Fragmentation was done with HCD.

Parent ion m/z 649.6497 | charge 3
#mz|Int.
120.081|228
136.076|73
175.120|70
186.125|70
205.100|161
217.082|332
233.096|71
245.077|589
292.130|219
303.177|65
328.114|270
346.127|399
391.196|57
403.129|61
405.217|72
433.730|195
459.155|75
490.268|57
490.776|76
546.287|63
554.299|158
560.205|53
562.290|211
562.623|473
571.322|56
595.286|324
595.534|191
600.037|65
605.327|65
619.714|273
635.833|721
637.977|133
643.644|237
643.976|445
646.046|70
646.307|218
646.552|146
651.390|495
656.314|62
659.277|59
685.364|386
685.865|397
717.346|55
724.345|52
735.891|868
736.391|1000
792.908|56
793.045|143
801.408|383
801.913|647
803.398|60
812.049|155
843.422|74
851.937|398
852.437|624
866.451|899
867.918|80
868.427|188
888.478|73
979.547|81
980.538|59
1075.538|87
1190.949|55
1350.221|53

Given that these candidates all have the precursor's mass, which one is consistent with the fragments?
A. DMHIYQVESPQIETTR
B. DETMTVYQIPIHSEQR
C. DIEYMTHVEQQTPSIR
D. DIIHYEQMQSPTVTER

B, DETMTVYQIPIHSEQR. For the b and y ions, the match counts are 1 for A, 15 for B, 1 for C and 3 for D.

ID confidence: 99%
What each peak is: 736.39 -> y(12)^2 M+1; 866.45 -> y(7); 735.89 -> y(12)^2; 635.83 -> y(10)^2; 801.91 -> y(13)^2 M+1; 852.44 -> y(14)^2 M+1; 245.08 -> b(2); 643.98 -> prec-NH3^3; 346.13 -> b(3); 851.94 -> y(14)^2; 685.87 -> y(11)^2 M+1; 685.36 -> y(11)^2; 801.41 -> y(13)^2; 217.08 -> a(2); 328.11 -> b(3)-H2O; 643.64 -> prec-H2O^3; 292.13 -> YQ internal; 433.73 -> y(7)^2; 205.10 -> TM-CO internal; 554.30 -> y(9)^2; 979.55 -> y(8); 459.16 -> b(4)-H2O; 843.42 -> y(14)-NH3^2; 136.08 -> Imm-Y; 405.22 -> YQI internal; 233.10 -> TM internal; 175.12 -> y(1); 303.18 -> y(2); 656.31 -> y(5); 659.28 -> b(6)-H2O; 391.20 -> VYQ internal; 490.27 -> y(8)^2; 792.91 -> y(13)-NH3^2; 560.21 -> b(5)-H2O